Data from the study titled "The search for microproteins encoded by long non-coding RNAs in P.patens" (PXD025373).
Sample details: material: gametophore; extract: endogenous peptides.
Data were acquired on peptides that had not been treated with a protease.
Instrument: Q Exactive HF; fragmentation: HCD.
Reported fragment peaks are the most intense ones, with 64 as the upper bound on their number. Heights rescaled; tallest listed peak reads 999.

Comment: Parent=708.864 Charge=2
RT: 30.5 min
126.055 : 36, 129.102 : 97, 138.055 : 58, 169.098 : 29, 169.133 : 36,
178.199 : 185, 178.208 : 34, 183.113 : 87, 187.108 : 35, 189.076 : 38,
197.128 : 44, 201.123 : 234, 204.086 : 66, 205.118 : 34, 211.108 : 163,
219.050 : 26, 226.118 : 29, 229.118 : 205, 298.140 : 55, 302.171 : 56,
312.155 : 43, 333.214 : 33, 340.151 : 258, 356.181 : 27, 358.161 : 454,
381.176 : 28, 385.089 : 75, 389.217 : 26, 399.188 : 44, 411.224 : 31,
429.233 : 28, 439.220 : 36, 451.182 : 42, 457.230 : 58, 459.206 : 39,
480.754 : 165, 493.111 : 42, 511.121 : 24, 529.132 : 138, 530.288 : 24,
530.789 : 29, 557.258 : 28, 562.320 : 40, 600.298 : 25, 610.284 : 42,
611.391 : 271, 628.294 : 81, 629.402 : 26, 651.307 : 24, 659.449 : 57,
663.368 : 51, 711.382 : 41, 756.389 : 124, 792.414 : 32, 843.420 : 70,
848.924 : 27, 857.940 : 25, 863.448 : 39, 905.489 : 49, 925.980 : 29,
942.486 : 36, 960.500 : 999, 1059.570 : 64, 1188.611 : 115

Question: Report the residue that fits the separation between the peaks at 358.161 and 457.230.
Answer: Measured gap 99.069 versus residue mass 99.068: a match to valine (V).

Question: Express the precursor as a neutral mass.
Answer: The m/z less the proton mass (1.00728), all multiplied by 2, is 1415.713 Da.

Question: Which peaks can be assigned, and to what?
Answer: y2+ +SV = 205.118, y3+ +K = 333.214, y6+ +SAA = 562.320, y7+ +T = 663.368, y8+ +E = 792.414, y9+ +A = 863.448, y10+ +P = 960.500, y10++ = 480.754, y11+ +V = 1059.570, y11++ = 530.288, y12+ +E = 1188.611, b2+ +EV = 229.118, b3+ +E = 358.161, b4+ +V = 457.230, y2-H2O+ = 187.108, y10-H2O+ = 942.486, b2-H2O+ = 211.108, b3-H2O+ = 340.151, b4-H2O+ = 439.220, a2+ = 201.123, a4+ = 429.233, internal-PA = 169.098, internal-VP-CO = 169.133, internal-VP = 197.128, internal-PAE = 298.140, internal-PAET = 399.188, internal-PAETSA = 557.258, y11++ 13C = 530.789

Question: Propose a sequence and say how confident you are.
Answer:
* EVEVPAETSAAKSV, probability 99%

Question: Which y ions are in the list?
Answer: y2, y3, y6, y7, y8, y9, y10, y11 and y12.

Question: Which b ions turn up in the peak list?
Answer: b2, b3 and b4.

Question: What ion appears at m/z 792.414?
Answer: m/z 792.414 is labelled y8+, which refers to the last 8 residues (ETSAAKSV), charge 1+.